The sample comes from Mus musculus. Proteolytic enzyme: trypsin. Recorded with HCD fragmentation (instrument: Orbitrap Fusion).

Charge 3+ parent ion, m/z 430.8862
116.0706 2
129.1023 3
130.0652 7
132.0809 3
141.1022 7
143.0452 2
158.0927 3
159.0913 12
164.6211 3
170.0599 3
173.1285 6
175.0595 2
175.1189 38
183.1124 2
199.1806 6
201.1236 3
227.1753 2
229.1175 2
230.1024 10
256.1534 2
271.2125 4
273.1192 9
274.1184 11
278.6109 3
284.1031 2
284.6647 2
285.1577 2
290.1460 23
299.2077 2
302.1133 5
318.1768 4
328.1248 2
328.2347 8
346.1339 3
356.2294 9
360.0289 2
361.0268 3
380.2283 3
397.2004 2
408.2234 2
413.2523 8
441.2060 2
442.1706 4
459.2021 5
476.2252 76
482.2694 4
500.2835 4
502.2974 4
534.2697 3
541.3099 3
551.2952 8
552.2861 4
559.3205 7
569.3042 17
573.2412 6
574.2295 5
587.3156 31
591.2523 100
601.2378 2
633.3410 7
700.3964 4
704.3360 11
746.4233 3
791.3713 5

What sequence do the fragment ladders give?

The precursor ion at m/z 430.8862 carries charge 3+, so its neutral mass is 1289.637 Da.

The y-ion series, read from the C-terminus, with a start of 19.018 (water plus a proton):
y1 175.1189: +156.1011 = R
y2 290.1460: +115.0271 = D
y3 476.2252: +186.0792 = W
y4 591.2523: +115.0271 = D
y5 704.3360: +113.0837 = L/I
y6 791.3713: +87.0353 = S
Gap between the last y ion and the whole peptide (MH+): 499.27 = a stretch that the mass alone does not identify

Series: b; read from: N-terminus; start: a proton (1.007):
b(n) 356.2294: +355.2221 = a stretch that the mass alone does not identify
b(n) 413.2523: +57.0229 = G
b(n) 500.2835: +87.0312 = S
b(n) 587.3156: +87.0321 = S
b(n) 700.3964: +113.0808 = L/I

Partial sequence: <355.2221>GSSLDWDR. Any L could be I.

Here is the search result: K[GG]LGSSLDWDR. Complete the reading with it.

355.2221 Da is K[GG]L, whose residues add up to 355.222.
Whole peptide: calculated 1289.636 Da, measured 1289.637.

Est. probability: 99%
Matched peaks: 158.09 (y1-NH3); 159.09 (imm(W)); 173.13 (SL-CO internal); 175.12 (y1); 183.11 (SL-H2O internal); 201.12 (SL internal); 229.12 (LD internal); 230.10 (y3-NH3^2); 273.12 (y2-NH3); 274.12 (DW-CO internal); 285.16 (b5-H2O^2); 290.15 (y2); 302.11 (DW internal); 328.23 (a2); 356.23 (b2); 413.25 (b3); 459.20 (y3-NH3); 476.23 (y3); 482.27 (b4-H2O); 500.28 (b4); 559.32 (a5); 569.30 (b5-H2O); 573.24 (y4-H2O); 574.23 (y4-NH3); 587.32 (b5); 591.25 (y4); 700.40 (b6); 704.34 (y5); 791.37 (y6)